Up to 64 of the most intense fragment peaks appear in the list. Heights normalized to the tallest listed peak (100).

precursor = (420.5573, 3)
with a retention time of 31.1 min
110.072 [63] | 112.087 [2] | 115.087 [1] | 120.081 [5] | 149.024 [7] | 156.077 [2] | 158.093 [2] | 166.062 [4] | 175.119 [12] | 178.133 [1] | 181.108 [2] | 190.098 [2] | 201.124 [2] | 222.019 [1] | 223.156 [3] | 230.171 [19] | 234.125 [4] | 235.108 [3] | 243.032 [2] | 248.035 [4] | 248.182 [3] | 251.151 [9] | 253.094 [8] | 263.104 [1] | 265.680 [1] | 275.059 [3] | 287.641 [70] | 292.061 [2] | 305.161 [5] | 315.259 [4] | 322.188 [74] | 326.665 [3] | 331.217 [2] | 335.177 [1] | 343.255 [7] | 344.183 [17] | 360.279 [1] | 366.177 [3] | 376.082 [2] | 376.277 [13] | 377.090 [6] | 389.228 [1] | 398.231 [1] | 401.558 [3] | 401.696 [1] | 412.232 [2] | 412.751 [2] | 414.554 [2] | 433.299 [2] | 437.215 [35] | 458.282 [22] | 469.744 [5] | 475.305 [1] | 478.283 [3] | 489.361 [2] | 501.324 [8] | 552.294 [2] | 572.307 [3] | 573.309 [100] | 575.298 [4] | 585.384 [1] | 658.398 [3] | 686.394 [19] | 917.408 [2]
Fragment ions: 175.12 = y1 | 322.19 = y2 | 437.22 = y3 | 287.64 = y4++ | 344.18 = y5++ | 401.70 = y6++ | 917.41 = y7 | 343.26 = b1 | 458.28 = b2 | 573.31 = b3 | 686.39 = b4 | 412.23 = b5++ | 469.74 = b6++ | 158.09 = y1-NH3 | 305.16 = y2-NH3 | 335.18 = y5-H2O++ | 315.26 = a1 | 658.40 = a4 | 414.55 = p-H2O+++ | 223.16 = int(LH-CO) | 235.11 = int(DF-CO) | 251.15 = int(LH) | 253.09 = int(HD) | 263.10 = int(DF) | 366.18 = int(DLH) | 110.07 = immonium H | 112.09 = immonium R-NH3 | 120.08 = immonium F | 230.17 = tag ion
Best hit: (tmt)-IDDLHDFR
Posterior probability: 99%
Mods: a TMT 6/10/11-plex tag on the N-terminus
Precursor error: -0.6 ppm
Neutral mass: 1258.650 Da
Order not fixed by the main ion series: none

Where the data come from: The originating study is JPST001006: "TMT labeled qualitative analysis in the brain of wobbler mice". The biological source of the sample is Mus musculus. Digestion: trypsin. Acquisition instrument: Q Exactive.